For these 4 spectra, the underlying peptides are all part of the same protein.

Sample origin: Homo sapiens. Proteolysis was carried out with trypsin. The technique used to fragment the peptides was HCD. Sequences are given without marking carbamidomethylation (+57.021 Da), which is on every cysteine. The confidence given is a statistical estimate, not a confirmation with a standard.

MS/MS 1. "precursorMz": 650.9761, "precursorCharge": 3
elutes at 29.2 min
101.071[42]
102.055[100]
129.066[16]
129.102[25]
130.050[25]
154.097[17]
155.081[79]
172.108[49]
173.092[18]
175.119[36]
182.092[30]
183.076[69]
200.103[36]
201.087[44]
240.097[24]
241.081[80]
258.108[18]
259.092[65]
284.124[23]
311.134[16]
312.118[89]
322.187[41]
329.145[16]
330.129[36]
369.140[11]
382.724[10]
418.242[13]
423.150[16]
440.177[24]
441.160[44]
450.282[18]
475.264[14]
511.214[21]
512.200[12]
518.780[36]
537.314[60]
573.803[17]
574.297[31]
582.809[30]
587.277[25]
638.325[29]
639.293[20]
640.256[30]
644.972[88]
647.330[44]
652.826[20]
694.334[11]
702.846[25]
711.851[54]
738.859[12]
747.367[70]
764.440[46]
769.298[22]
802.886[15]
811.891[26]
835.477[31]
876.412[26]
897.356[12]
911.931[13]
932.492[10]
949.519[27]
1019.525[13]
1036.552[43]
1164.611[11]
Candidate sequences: {"QAEEAEEQSNANLSKFR": 0.99}
Marked peaks:
101.07 → a1
102.06 → imm E
172.11 → a2
173.09 → internal AE-CO
175.12 → y1
182.09 → b2-H2O
183.08 → b2-NH3
200.10 → b2
201.09 → internal AE
240.10 → internal EQ-H2O
241.08 → internal EE-H2O
258.11 → internal EQ
259.09 → internal EE
311.13 → b3-H2O
312.12 → b3-NH3
322.19 → y2
329.15 → b3
330.13 → internal AEE
382.72 → y6 2+
418.24 → y7 2+
440.18 → b4-H2O
441.16 → b4-NH3
450.28 → y3
475.26 → y8 2+
511.21 → b5-H2O
512.20 → b5-NH3
518.78 → y9 2+
537.31 → y4
573.80 → y10-H2O 2+
574.30 → y10-NH3 2+
582.81 → y10 2+
638.33 → y11-H2O 2+
640.26 → b6-H2O
644.97 → precursor-H2O 3+
647.33 → y11 2+
702.85 → y12-H2O 2+
711.85 → y12 2+
738.86 → y13-NH3 2+
747.37 → y13 2+
764.44 → y6
769.30 → b7-H2O
802.89 → y14-H2O 2+
811.89 → y14 2+
835.48 → y7
876.41 → y15 2+
897.36 → b8-H2O
911.93 → y16 2+
932.49 → y8-NH3
949.52 → y8
1019.53 → y9-NH3
1036.55 → y9
1164.61 → y10

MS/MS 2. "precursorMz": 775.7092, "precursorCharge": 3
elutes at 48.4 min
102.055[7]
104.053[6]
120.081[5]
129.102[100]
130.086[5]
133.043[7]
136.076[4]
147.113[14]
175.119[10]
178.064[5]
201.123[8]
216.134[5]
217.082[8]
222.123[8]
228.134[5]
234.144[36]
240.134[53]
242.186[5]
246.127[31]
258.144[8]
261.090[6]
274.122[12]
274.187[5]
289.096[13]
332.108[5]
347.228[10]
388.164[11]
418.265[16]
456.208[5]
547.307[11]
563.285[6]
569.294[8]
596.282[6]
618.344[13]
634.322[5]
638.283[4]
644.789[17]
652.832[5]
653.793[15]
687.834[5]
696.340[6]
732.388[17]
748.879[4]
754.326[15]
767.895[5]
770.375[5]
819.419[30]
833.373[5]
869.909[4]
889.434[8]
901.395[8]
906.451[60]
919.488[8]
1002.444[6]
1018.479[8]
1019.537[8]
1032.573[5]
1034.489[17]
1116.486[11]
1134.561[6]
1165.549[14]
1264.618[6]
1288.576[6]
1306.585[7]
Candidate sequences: {"EKSELKMETDDLSSNAEAISK": 0.99}
Marked peaks:
102.06 → a1
104.05 → imm M
129.10 → y1-H2O
130.09 → y1-NH3
147.11 → y1
201.12 → y4-NH3 2+
216.13 → y2-H2O
217.08 → internal SE
234.14 → y2
240.13 → b2-H2O
242.19 → internal LK
258.14 → b2
261.09 → internal ME
332.11 → internal TDD
347.23 → y3
418.27 → y4
456.21 → b4-H2O
547.31 → y5
569.29 → b5-H2O
596.28 → b10 2+
618.34 → y6
644.79 → b11-H2O 2+
653.79 → b11 2+
732.39 → y7
819.42 → y8
869.91 → y16 2+
906.45 → y9
1019.54 → y10
1034.49 → y19 2+
1134.56 → y11
1288.58 → b11-H2O
1306.59 → b11

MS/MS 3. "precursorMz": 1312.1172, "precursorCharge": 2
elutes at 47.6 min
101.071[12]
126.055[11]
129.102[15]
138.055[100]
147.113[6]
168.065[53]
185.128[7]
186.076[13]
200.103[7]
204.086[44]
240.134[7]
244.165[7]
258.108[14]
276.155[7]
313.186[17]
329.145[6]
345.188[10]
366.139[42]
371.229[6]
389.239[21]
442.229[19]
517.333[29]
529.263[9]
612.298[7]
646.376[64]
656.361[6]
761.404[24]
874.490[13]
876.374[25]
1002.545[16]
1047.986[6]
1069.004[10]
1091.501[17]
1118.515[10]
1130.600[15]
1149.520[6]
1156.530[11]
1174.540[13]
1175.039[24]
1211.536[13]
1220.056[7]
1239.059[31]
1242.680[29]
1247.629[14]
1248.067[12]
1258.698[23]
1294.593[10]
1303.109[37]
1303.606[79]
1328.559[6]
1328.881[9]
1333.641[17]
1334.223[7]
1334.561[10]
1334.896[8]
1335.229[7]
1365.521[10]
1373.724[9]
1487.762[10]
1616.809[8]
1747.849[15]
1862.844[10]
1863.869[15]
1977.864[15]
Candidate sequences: {"LAQESTMDMENDKQQLDEKLEK": 0.99}
Marked peaks:
101.07 → imm Q
129.10 → y1-H2O
147.11 → y1
185.13 → b2
200.10 → internal AQ
258.11 → internal QE
276.16 → y2
313.19 → b3
329.15 → internal AQE
371.23 → y3-H2O
389.24 → y3
442.23 → b4
517.33 → y4
529.26 → b5
612.30 → b6-H2O
646.38 → y5
761.40 → y6
874.49 → y7
876.37 → b8
1002.55 → y8
1047.99 → y17 2+
1091.50 → y18 2+
1130.60 → y9
1174.54 → b20 2+
1175.04 → b20 2+ isotope
1211.54 → y20-NH3 2+
1220.06 → y20 2+
1239.06 → b21 2+
1258.70 → y10
1303.11 → precursor-H2O 2+
1303.61 → precursor-NH3 2+
1365.52 → b12
1373.72 → y11
1487.76 → y12
1616.81 → y13
1747.85 → y14
1977.86 → b17

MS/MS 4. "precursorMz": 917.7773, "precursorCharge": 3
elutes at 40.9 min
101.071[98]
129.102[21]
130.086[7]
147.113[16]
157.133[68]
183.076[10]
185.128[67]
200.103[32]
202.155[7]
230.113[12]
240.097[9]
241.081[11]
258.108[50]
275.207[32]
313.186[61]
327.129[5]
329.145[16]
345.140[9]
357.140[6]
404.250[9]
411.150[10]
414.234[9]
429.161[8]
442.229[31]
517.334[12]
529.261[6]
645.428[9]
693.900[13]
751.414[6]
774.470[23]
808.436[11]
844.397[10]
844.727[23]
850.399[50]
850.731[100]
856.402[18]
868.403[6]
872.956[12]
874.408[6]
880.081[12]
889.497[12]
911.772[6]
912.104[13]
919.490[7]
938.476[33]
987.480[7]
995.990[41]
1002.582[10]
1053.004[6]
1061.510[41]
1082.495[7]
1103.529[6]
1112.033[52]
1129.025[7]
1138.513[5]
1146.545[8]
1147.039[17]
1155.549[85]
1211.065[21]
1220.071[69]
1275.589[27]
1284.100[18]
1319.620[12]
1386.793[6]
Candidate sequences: {"LAQESTMDMENDKQQLDEKLEKK": 0.99}
Marked peaks:
101.07 → imm Q
129.10 → y1-H2O
130.09 → y1-NH3
147.11 → y1
157.13 → a2
185.13 → b2
200.10 → internal AQ
230.11 → internal QE-CO
240.10 → internal QE-H2O
258.11 → internal QE
275.21 → y2
313.19 → b3
327.13 → internal QES-H2O
329.15 → internal AQE
345.14 → internal QES
404.25 → y3
414.23 → a4
442.23 → b4
517.33 → y4
529.26 → b5
645.43 → y5
693.90 → y11 2+
751.41 → y12 2+
774.47 → y6
808.44 → y13 2+
856.40 → y21 3+
872.96 → y14 2+
880.08 → y22 3+
889.50 → y7
911.77 → precursor-H2O 3+
912.10 → precursor-NH3 3+
938.48 → y15 2+
987.48 → y16-NH3 2+
995.99 → y16 2+
1002.58 → y8
1053.00 → y17-NH3 2+
1061.51 → y17 2+
1103.53 → y18-NH3 2+
1112.03 → y18 2+
1146.55 → y19-H2O 2+
1147.04 → y19-NH3 2+
1155.55 → y19 2+
1211.07 → y20-H2O 2+
1220.07 → y20 2+
1275.59 → y21-NH3 2+
1284.10 → y21 2+
1319.62 → y22 2+
1386.79 → y11

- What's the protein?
  Myosin-8 (MYH8, P13535).